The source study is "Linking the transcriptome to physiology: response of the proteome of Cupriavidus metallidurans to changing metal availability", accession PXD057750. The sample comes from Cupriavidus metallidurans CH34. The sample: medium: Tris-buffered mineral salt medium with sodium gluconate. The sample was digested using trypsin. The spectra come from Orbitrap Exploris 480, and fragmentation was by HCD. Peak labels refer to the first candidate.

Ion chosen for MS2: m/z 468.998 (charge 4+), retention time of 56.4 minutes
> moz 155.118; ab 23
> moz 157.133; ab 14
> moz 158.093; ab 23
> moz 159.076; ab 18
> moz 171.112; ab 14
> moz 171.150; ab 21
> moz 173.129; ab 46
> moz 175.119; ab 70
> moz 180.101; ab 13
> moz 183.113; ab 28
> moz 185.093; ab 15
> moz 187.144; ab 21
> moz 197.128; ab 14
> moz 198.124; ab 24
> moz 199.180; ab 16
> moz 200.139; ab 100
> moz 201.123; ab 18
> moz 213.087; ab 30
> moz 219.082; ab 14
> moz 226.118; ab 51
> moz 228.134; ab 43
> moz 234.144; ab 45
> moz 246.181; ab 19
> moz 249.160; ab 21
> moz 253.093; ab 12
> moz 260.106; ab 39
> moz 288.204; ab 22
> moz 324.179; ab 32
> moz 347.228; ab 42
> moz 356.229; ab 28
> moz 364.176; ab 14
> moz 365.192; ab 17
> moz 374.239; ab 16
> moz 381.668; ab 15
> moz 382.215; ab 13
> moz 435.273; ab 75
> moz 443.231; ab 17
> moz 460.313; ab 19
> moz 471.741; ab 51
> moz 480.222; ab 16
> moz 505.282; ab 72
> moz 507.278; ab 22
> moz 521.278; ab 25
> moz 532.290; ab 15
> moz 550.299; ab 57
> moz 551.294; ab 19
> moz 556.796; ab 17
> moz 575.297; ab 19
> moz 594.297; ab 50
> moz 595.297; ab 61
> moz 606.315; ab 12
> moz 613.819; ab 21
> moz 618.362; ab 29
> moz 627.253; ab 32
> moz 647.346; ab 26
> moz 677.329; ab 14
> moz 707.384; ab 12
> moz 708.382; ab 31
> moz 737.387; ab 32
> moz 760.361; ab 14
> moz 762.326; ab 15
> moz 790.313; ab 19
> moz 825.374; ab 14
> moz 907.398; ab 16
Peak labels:
175.119	y1 +R
288.204	y2 +L
435.273	y3 +F
550.299	y4 +D
356.229	b3 +(+57.02)-GKI
647.346	b5 +YQ
324.179	b5²⁺
443.231	b7²⁺ +TH
471.741	b8²⁺ +G
521.278	b9²⁺ +V
556.796	b10²⁺ +A
613.819	b11²⁺ +N
158.093	y1-NH3
532.290	y4-H2O
226.118	b2-NH3
228.134	GVA internal
365.192	HGVA internal
Peptide: (+57.02)-GKIYQTHGVANPDFLR - 0.35; or GK(+57.02)IYQTHGVANPDFLR - 0.35; or another sequence or form - 0.30
Precursor neutral mass: 1871.963 Da